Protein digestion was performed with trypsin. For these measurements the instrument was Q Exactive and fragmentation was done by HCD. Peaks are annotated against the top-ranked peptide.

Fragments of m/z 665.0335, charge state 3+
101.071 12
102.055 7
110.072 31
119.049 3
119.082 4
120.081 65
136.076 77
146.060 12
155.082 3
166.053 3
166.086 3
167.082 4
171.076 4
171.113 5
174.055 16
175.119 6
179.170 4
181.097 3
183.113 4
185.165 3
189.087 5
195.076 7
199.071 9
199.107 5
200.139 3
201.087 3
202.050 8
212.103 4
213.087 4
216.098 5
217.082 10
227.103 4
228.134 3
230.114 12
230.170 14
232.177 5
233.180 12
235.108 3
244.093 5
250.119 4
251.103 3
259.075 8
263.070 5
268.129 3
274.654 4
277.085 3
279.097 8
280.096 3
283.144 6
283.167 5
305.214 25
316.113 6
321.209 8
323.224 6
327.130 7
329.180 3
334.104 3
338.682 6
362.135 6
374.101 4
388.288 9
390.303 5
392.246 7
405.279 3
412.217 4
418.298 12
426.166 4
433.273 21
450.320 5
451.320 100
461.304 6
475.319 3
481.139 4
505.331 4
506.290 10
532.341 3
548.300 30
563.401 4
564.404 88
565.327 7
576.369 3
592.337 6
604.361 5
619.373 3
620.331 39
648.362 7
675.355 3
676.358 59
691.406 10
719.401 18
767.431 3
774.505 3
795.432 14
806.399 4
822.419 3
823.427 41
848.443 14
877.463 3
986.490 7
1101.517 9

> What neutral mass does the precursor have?
Using (m/z − 1.00728) × 3, the mass is 1992.079 Da.

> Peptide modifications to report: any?
Yes, it has a TMTpro tag on the N-terminus, deamidation on N2 and a TMTpro tag on K11.

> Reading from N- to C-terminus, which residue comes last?
K (lysine).

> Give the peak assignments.
y(1) +K[TMTpro] 451.320
y(2) +I 564.404
b(1) +[TMTpro]-Q 433.273
b(2) +N[Deamidated] 548.300
b(3) +Q 676.358
b(4) +F 823.427
b(5) +Y 986.490
b(6) +D 1101.517
y(4)-NH3 774.505
b(4)-NH3 806.399
a(1) 405.279
a(3) 648.362
a(4) 795.432
internal-DT-CO 189.087
internal-DT-H2O 199.071
internal-QV-CO 200.139
internal-TQ-H2O 212.103
internal-N[Deamidated]Q-CO 216.098
internal-DT 217.082
internal-QV 228.134
internal-TQ 230.114
internal-N[Deamidated]Q 244.093
internal-YD-CO 251.103
internal-YD 279.097
internal-TQV 329.180
internal-FYD 426.166
imm Q 101.071
imm F 120.081
imm Y 136.076
tag ion 305.214

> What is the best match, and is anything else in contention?
- [TMTpro]-QN[Deamidated]QFYDTQVIK[TMTpro] (99%)

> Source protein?
Heterogeneous nuclear ribonucleoprotein U-like protein 1 (HNRNPUL1, Q9BUJ2), residues 107 to 117.

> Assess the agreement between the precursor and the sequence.
By calculation the m/z is 665.0344, which means an error of -1.3 ppm.

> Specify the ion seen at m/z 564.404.
m/z 564.404 corresponds to y(2), i.e. the last 2 residues (IK), charge 1+.

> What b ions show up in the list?
b1, b2, b3, b4, b5 and b6.